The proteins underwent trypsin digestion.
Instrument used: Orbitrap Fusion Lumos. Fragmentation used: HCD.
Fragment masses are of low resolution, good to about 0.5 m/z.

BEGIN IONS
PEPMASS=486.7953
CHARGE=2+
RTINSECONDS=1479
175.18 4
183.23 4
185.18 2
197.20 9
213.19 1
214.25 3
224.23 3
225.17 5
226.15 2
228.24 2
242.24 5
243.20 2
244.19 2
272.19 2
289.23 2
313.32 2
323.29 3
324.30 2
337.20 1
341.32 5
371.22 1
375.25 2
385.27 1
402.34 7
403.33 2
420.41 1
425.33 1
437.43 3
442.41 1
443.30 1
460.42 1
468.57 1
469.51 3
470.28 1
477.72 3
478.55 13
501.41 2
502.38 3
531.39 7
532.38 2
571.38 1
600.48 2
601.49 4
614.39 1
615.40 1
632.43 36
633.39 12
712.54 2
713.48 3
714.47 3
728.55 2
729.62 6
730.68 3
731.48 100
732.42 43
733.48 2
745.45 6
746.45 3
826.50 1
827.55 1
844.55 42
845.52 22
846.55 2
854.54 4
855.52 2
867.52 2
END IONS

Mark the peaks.
y1 (175.18), a2 (214.25), b2-H2O (224.23), b2-NH3 (225.17), b2 (242.24), a3 (313.32), b3-H2O (323.29), b3 (341.32), y3 (402.34), y3 13C (403.33), y4 (531.39), y4 13C (532.38), y5 (632.43), y5 13C (633.39), y6-H2O (713.48), y6-NH3 (714.47), y6 (731.48), y6 13C (732.42), y7 (844.55), y7 13C (845.52)

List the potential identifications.
KIVTELNR
Probability: 0.99

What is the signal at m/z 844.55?
That's y7 at m/z 844.55, in other words the last 7 residues (IVTELNR), charge 1+.

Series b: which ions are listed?
b2 and b3.